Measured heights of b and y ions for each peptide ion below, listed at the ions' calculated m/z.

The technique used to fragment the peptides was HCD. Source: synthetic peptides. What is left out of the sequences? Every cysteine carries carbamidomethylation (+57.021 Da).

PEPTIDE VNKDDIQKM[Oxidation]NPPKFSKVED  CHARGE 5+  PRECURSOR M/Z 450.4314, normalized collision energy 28
peak 134.04 68 <y1> | peak 214.12 10 <b2> | peak 229.12 19 <b4++> | peak 263.09 19 <y2> | peak 286.64 16 <b5++> | peak 349.52 19 <y9+++> | peak 362.16 3 <y3> | peak 362.68 13 <y6++> | peak 426.73 6 <y7++> | peak 475.25 32 <y8++>
peak 479.25 13 <y12+++> | peak 490.25 13 <y4> | peak 521.93 16 <y13+++> | peak 523.78 100 <y9++> | peak 544.77 16 <b9++> | peak 559.63 45 <y14+++> | peak 572.27 39 <b5> | peak 577.28 48 <y5> | peak 580.80 13 <y10++> | peak 597.97 16 <y15+++>
peak 601.80 29 <b10++> | peak 629.66 6 <b16+++> | peak 636.31 61 <y16+++> | peak 650.32 6 <b11++> | peak 654.32 19 <y11++> | peak 679.01 29 <y17+++> | peak 718.37 29 <y12++> | peak 724.35 35 <y6> | peak 782.40 10 <y13++> | peak 852.45 6 <y7>
peak 949.50 6 <y8> | peak 1046.55 6 <y9>

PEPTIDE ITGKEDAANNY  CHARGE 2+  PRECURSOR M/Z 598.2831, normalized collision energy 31
peak 182.08 50 <y1> | peak 215.14 100 <b2> | peak 296.12 56 <y2> | peak 358.18 3 <b7++> | peak 393.70 6 <b8++> | peak 400.26 6 <b4> | peak 410.17 13 <y3> | peak 450.72 26 <b9++> | peak 481.20 4 <y4> | peak 507.75 20 <b10++>
peak 529.30 16 <b5> | peak 541.74 3 <y10++> | peak 644.33 21 <b6> | peak 715.36 33 <b7> | peak 786.40 74 <b8> | peak 900.44 64 <b9> | peak 981.43 49 <y9> | peak 1014.49 18 <b10> | peak 1082.47 36 <y10>

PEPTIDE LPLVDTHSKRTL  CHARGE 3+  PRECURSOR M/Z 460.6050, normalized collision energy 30
peak 132.10 10 <y1> | peak 211.14 25 <b2> | peak 233.15 6 <y2> | peak 302.69 4 <y5++> | peak 371.22 4 <y6++> | peak 389.25 3 <y3> | peak 421.75 46 <y7++> | peak 479.26 24 <y8++> | peak 517.35 4 <y4> | peak 528.79 80 <y9++>
peak 585.34 100 <y10++> | peak 604.38 18 <y5> | peak 624.86 8 <b11++> | peak 633.86 80 <y11++> | peak 741.44 7 <y6> | peak 842.48 4 <y7> | peak 957.51 11 <y8>

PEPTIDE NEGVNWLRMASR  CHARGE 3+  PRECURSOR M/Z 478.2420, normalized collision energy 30
peak 175.12 6 <y1> | peak 244.09 7 <b2> | peak 301.11 3 <b3> | peak 310.67 5 <y5++> | peak 333.19 2 <y3> | peak 367.21 10 <y6++> | peak 460.25 8 <y7++> | peak 464.23 3 <y4> | peak 517.27 32 <y8++> | peak 566.81 17 <y9++>
peak 595.32 100 <y10++> | peak 659.84 15 <y11++>

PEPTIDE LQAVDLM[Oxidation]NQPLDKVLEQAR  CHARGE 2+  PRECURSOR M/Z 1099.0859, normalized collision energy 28
peak 175.12 13 <y1> | peak 242.15 24 <b2> | peak 246.16 13 <y2> | peak 313.19 29 <b3> | peak 374.21 13 <y3> | peak 503.26 16 <y4> | peak 527.28 11 <b5> | peak 616.34 21 <y5> | peak 640.37 11 <b6> | peak 715.41 13 <y6>
peak 779.41 5 <y13++> | peak 835.95 47 <y14++> | peak 843.50 42 <y7> | peak 893.46 26 <y15++> | peak 943.00 13 <y16++> | peak 958.53 13 <y8> | peak 978.51 32 <y17++> | peak 1029.50 13 <b9> | peak 1042.54 8 <y18++> | peak 1168.67 100 <y10>
peak 1296.73 11 <y11> | peak 1354.67 11 <b12> | peak 1410.77 21 <y12> | peak 1557.81 11 <y13> | peak 1581.83 13 <b14> | peak 1785.92 8 <y15>

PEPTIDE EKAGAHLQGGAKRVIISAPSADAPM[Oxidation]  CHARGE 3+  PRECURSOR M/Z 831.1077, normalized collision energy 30
peak 166.05 9 <y1> | peak 263.11 100 <y2> | peak 334.14 6 <y3> | peak 594.30 2 <b6> | peak 704.29 1 <y7> | peak 707.38 2 <b7> | peak 758.94 1 <b15++> | peak 815.48 3 <b16++> | peak 835.44 1 <b8> | peak 859.00 1 <b17++>
peak 894.52 8 <b18++> | peak 986.56 2 <b20++> | peak 1022.08 3 <b21++> | peak 1079.59 15 <b22++> | peak 1115.11 38 <b23++>

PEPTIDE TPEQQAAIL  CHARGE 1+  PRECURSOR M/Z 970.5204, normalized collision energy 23
peak 456.21 4 <b4> | peak 515.32 3 <y5> | peak 584.27 16 <b5> | peak 643.38 3 <y6> | peak 655.30 27 <b6> | peak 726.34 49 <b7> | peak 839.43 100 <b8>